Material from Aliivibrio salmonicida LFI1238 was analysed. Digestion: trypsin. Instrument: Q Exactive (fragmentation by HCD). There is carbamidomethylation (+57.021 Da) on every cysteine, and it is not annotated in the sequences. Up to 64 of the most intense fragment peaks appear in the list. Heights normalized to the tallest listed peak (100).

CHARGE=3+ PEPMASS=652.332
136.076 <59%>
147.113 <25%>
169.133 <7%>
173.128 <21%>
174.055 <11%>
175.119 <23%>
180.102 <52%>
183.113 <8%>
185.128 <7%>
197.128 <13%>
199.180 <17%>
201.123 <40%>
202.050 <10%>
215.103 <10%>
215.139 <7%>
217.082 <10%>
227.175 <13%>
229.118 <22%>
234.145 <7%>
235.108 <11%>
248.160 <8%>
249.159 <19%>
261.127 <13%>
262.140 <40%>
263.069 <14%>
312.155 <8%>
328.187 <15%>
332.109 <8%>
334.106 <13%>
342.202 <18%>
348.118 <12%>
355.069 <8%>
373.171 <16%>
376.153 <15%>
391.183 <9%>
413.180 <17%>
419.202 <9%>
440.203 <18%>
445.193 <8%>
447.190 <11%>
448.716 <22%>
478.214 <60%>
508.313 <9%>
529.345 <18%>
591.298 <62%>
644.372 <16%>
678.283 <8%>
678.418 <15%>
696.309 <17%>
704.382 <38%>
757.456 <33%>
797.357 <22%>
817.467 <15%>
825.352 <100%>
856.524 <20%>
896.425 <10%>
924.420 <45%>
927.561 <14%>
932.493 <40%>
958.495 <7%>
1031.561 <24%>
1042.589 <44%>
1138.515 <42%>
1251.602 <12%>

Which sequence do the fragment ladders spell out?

Precursor m/z 652.332, charge 3+, neutral mass 1953.974 Da.

y series, C-terminal residue first, counted from water plus a proton (19.018):
y1 147.113: +128.095 = K
y2 262.140: +115.027 = D
y3 391.183: +129.043 = E
y4 478.214: +87.031 = S
y5 591.298: +113.084 = L/I
y6 704.382: +113.084 = L/I
y7 817.467: +113.085 = L/I
y8 932.493: +115.026 = D
y9 1031.561: +99.068 = V
Spacing between the final y ion and MH+: 923.42 = a stretch that the mass alone does not identify

b ladder (N-terminus first), start = proton (1.007):
b 419.202: +418.195 = a stretch that the mass alone does not identify
b 696.309: +277.107 = a gap consistent with N + Y
b 825.352: +129.043 = E
b 924.420: +99.068 = V
b 1138.515: +214.095 = a gap consistent with D + V
b 1251.602: +113.087 = L/I

Combined: [gap 418.195][gap 277.107]EVVDLLLSEDK. These steps give only the mass of each gap. L is written for L/I.

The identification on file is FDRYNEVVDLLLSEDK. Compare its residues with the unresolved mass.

The gap of 418.195 is FDR, calculated 418.196.
The gap of 277.107 is YN, calculated 277.106.
Its calculated mass is 1953.968 Da, and the precursor gives 1953.974.

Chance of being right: 99%
Peak assignments:
136.076,imm(Y)
147.113,y1
173.128,int(LS-CO)
183.113,int(LS-H2O)
199.180,int(LL-CO)
201.123,int(LS)
215.103,int(VD)
217.082,int(SE)
227.175,int(LL)
229.118,int(EV)
235.108,a2
262.140,y2
328.187,int(EVV)
332.109,int(SED)
342.202,int(DLL)
373.171,y3-H2O
391.183,y3
413.180,b6^2
419.202,b3
445.193,int(LSED)
478.214,y4
591.298,y5
696.309,b5
704.382,y6
797.357,a6
817.467,y7
825.352,b6
896.425,b15-NH3^2
924.420,b7
932.493,y8
1031.561,y9
1138.515,b9
1251.602,b10